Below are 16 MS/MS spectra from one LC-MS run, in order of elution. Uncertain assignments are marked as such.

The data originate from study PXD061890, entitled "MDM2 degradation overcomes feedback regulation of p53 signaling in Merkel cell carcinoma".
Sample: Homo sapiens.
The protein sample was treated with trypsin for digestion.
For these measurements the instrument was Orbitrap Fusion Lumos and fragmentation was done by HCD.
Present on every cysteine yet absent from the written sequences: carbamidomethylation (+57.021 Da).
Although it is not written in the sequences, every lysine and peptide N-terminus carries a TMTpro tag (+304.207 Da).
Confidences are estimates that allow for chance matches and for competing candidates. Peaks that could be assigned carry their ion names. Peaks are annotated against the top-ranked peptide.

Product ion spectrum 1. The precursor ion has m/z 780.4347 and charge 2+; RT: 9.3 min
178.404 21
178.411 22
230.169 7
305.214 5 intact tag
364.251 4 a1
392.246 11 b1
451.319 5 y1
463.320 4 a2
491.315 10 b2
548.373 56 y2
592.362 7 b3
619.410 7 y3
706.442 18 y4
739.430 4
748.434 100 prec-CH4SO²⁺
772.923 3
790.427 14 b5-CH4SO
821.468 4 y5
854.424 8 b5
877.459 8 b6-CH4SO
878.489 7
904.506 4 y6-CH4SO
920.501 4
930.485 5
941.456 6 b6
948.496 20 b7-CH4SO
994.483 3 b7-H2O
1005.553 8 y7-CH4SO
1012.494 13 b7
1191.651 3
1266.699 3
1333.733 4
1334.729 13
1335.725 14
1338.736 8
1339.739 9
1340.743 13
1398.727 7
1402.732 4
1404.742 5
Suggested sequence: SVTM[Oxidation]DSAPK
Conf.: near certain
Calculated mass: 1558.8522 Da
Intensity explained: 67%
Cleavages seen: 8 of 8
Observed mass: 1558.855 Da
Order not shown by the fragments: none

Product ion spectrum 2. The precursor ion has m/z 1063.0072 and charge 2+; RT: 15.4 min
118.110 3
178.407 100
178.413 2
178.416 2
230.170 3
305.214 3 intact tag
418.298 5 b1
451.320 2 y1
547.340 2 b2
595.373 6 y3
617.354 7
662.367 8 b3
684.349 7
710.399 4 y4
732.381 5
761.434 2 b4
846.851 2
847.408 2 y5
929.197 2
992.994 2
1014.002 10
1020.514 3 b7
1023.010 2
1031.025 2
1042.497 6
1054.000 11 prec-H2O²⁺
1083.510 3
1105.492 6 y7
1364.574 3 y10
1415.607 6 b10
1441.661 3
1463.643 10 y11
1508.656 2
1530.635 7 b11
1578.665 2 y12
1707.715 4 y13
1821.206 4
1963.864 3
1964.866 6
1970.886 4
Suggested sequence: IEDVGSDEEDDSGK with a sodium ion in place of a proton (+21.982 Da) (unlocalised)
Conf.: very likely
Observed mass: 2124.000 Da

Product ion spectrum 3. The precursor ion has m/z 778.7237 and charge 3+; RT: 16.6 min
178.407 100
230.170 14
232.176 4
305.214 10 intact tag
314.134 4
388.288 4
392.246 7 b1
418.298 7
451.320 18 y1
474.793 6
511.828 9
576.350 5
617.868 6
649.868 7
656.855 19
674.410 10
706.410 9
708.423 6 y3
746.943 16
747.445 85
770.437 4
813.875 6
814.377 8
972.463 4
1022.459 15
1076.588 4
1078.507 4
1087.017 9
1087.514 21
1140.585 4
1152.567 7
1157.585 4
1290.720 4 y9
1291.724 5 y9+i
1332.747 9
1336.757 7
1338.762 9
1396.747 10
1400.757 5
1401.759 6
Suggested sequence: SAGEEEDGPVLTDEQK + a sodium ion in place of a proton (+21.982 Da) (site open)
Conf.: toss-up
Observed mass: 2333.149 Da

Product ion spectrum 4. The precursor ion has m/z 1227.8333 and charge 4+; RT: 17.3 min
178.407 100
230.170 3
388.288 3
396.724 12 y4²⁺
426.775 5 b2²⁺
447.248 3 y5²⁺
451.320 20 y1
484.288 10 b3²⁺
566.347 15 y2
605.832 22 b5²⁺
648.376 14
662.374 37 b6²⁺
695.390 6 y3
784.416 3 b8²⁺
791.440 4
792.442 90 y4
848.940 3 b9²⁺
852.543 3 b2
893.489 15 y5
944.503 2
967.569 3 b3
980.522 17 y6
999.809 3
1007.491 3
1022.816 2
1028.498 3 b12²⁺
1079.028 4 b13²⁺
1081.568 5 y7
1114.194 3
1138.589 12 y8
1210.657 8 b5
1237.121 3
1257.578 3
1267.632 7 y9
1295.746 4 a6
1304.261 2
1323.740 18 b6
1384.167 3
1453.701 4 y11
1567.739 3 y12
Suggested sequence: KDDENIPM[Oxidation]ETEETHLEETTESQQNGEEGTSTPEDK with an M+2 precursor
Conf.: very likely
Calculated mass: 4905.2927 Da
Intensity explained: 69%
Cleavages seen: 19 of 34
Observed mass: 4907.304 Da (M+2 peak)
Order not shown by the fragments: K1-D2, E4-N5, P7-M8, T10-E12, H14-Q23, G25-E26

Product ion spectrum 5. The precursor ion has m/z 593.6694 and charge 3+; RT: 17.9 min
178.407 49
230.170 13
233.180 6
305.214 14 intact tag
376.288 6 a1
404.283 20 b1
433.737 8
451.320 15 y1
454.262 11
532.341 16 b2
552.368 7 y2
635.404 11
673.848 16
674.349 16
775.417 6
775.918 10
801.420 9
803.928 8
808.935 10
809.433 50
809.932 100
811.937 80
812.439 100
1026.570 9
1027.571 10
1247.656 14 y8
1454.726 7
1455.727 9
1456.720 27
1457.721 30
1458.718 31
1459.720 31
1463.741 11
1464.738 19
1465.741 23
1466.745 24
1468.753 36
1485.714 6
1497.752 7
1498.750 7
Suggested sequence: VQPNEAVYTK plus a sodium ion in place of a proton (+21.982 Da), site not determined
Conf.: toss-up
Observed mass: 1777.986 Da

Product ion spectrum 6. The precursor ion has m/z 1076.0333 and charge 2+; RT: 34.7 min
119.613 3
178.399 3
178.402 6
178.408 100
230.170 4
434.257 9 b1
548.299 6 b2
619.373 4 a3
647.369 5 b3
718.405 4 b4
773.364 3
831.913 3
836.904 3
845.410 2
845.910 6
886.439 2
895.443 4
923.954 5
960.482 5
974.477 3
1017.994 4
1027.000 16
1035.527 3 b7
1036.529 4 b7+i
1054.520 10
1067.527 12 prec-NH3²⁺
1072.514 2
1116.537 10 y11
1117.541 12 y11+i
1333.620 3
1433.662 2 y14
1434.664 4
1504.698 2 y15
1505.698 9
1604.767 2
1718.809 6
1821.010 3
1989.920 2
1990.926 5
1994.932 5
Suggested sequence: ENVATTDTLESTTVGTSV and a sodium ion in place of a proton (+21.982 Da), position not fixed by the fragments
Conf.: toss-up
Observed mass: 2150.052 Da

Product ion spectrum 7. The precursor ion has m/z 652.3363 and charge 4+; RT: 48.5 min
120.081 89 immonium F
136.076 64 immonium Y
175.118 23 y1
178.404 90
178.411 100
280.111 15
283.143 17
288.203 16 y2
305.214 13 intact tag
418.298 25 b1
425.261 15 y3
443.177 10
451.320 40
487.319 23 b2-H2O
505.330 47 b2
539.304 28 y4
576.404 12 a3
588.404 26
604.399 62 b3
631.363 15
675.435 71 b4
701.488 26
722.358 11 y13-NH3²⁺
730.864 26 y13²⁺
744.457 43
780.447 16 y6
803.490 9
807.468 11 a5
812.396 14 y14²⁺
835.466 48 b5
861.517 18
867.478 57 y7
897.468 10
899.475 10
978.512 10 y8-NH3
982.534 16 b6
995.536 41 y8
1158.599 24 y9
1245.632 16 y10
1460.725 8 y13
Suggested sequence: LSVACFYGGTSYQSQINHIR with an M+1 precursor
Conf.: near certain
Calculated mass: 2604.3079 Da
Intensity explained: 65%
Cleavages seen: 16 of 19
Observed mass: 2605.316 Da (M+1 peak)
Order not shown by the fragments: G8-T10, Q15-I16

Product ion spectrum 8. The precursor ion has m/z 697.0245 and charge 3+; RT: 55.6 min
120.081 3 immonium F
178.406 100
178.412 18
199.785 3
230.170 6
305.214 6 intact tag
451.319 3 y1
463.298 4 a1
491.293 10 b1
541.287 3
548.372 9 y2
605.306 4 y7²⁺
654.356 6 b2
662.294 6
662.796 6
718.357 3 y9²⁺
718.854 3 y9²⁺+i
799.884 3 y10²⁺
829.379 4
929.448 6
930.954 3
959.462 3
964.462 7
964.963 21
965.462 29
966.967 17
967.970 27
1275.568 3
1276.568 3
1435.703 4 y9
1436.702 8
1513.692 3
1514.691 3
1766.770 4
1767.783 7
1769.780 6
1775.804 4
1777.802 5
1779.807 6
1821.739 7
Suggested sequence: WYPEEYEFAPK + a sodium ion in place of a proton (+21.982 Da) (site open)
Conf.: toss-up
Observed mass: 2088.052 Da

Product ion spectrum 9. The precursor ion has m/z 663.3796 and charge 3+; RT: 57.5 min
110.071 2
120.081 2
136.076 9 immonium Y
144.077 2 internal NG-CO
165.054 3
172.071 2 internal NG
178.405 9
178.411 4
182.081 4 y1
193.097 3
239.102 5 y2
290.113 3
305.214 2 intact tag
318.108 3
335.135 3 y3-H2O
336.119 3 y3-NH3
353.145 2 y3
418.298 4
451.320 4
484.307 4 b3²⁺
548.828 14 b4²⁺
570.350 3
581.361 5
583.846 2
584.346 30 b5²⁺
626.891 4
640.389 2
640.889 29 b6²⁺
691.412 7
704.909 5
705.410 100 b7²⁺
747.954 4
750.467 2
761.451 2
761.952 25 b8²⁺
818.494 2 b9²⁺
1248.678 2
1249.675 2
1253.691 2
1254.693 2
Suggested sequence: TKEEALELINGY
Conf.: near certain
Calculated mass: 1987.1123 Da
Intensity explained: 74%
Cleavages seen: 9 of 11
Observed mass: 1987.117 Da
Termini: one end was not made by the enzyme
Order not shown by the fragments: T1-E3

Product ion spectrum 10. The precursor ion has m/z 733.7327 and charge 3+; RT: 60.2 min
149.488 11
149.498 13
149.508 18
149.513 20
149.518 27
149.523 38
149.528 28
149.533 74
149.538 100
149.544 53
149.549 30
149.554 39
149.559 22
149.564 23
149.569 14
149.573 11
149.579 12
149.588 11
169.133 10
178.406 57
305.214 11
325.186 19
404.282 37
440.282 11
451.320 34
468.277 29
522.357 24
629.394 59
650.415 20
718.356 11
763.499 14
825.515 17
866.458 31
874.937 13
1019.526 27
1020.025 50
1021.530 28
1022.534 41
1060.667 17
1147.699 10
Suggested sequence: unassigned
Observed mass: 2198.176 Da

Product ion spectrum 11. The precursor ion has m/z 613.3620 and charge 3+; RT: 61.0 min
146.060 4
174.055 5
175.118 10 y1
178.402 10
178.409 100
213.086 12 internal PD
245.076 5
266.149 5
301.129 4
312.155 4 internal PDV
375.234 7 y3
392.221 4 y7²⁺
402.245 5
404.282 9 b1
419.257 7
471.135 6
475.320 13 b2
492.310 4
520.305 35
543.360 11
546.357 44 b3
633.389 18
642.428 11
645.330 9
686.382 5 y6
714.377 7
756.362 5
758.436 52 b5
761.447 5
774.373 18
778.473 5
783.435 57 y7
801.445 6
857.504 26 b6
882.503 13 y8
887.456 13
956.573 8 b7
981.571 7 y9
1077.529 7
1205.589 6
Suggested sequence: VAAPDVVVPT[Dehydrated]LDTVR
Conf.: toss-up
Alternative assignments: VAAPDVVVPTLD[Dehydrated]TVR (long shot)
Observed mass: 1837.064 Da

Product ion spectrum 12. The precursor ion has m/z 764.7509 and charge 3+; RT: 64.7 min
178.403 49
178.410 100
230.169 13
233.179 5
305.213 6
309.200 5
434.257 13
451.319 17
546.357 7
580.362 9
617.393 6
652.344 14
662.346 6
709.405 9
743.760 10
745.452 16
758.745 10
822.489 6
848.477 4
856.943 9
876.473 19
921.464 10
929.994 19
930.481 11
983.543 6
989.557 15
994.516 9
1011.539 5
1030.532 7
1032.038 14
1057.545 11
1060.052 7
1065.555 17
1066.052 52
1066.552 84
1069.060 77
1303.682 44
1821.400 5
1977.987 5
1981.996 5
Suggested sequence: no confident match
Observed mass: 2291.231 Da

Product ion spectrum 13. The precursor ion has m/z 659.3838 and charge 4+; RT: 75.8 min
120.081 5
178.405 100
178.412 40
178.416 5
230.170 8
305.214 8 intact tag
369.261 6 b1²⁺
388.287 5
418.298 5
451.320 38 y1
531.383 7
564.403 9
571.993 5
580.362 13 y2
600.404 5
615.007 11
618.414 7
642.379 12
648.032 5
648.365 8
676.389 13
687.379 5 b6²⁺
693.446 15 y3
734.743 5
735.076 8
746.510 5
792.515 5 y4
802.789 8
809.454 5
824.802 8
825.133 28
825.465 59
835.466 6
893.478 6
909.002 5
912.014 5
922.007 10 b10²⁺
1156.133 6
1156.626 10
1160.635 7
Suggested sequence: KQEEIDVIQEVLEK with a sodium ion in place of a proton (+21.982 Da) (unlocalised)
Conf.: toss-up
Observed mass: 2633.506 Da

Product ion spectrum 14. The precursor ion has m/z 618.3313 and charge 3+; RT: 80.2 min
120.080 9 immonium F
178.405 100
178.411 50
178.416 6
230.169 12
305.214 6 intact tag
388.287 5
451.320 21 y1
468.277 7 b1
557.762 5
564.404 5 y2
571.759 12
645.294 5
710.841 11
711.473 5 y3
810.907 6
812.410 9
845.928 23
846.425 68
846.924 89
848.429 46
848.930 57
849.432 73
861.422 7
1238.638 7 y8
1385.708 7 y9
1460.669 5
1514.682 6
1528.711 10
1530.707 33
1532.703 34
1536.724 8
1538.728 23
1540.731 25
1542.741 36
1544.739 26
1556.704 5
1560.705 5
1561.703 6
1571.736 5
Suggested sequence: YFSSMAEFLK + a sodium ion in place of a proton (+21.982 Da) (site open)
Conf.: toss-up
Observed mass: 1851.972 Da

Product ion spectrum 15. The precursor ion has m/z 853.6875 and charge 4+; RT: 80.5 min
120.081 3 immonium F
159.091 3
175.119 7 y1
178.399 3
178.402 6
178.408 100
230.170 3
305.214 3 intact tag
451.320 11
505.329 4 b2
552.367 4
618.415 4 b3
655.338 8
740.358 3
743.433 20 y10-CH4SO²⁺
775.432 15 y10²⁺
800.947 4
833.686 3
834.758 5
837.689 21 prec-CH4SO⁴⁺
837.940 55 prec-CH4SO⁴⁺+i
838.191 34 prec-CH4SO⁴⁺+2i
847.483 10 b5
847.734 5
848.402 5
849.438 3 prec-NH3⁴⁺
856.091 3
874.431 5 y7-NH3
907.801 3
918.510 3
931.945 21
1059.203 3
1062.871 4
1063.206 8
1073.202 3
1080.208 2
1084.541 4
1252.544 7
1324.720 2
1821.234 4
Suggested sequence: SLLNDVQFGQFGDDPKEEVM[Oxidation]VLER and a sodium ion in place of a proton (+21.982 Da), position not fixed by the fragments
Conf.: toss-up
Observed mass: 3410.721 Da

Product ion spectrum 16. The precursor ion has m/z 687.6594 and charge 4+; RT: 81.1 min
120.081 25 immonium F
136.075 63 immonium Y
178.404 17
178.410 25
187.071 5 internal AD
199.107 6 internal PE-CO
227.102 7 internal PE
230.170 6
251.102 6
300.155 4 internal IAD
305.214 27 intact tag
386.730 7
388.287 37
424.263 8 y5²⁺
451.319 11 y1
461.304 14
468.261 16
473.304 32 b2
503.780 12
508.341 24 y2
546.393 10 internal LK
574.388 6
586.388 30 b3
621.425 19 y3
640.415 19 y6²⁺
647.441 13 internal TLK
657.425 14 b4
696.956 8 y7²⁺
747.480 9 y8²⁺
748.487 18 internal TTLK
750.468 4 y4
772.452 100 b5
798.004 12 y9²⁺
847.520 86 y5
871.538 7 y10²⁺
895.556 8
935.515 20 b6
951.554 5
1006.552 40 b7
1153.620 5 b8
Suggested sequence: PAIADYAFTTLKPELGK
Conf.: near certain
Calculated mass: 2746.6091 Da
Intensity explained: 80%
Cleavages seen: 15 of 16
Observed mass: 2746.608 Da
Order not shown by the fragments: P1-A2